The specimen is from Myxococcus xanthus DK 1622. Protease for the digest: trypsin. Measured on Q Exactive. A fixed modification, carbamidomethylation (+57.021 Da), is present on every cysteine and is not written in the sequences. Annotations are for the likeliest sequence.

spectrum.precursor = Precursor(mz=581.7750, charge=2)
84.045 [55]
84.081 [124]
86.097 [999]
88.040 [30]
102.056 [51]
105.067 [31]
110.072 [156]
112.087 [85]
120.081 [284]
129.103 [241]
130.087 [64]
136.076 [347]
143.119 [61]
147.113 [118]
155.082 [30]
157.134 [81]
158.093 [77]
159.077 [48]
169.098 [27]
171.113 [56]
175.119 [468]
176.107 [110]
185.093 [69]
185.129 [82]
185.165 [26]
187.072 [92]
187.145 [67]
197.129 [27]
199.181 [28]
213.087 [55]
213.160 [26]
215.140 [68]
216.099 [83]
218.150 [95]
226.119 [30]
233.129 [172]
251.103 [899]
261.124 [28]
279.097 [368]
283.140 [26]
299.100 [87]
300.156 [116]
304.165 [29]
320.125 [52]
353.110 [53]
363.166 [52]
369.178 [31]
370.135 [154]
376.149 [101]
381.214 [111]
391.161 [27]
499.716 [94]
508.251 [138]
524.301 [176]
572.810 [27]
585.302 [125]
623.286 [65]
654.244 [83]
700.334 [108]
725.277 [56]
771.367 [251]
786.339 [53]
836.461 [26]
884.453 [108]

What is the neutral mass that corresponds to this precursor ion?
1161.535 Da = 2 × (m/z − 1.00728).

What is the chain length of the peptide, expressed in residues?
It has 10 residues.

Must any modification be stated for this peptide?
Yes, the following: deamidation on N5.

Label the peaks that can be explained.
147.11 is y1 +K, 218.15 is y2 +A, 381.21 is y3 +Y, 585.30 is y5 +GF, 700.33 is y6 +N[Deamidated], 771.37 is y7 +A, 884.45 is y8 +I, 279.10 is b2 +DY, 129.10 is y1-H2O, 130.09 is y1-NH3, 88.04 is a1, 251.10 is a2, 157.13 is internal IA-CO, 159.08 is internal AN[Deamidated]-CO, 185.13 is internal IA, 187.07 is internal AN[Deamidated], 300.16 is internal IAN[Deamidated], 320.13 is internal N[Deamidated]GF, 391.16 is internal AN[Deamidated]GF, 84.08 is K-NH3 immonium, 86.10 is L/I immonium, 120.08 is F immonium, 136.08 is Y immonium

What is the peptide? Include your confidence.
DYIAN[Deamidated]GFYAK
Match confidence: 0.99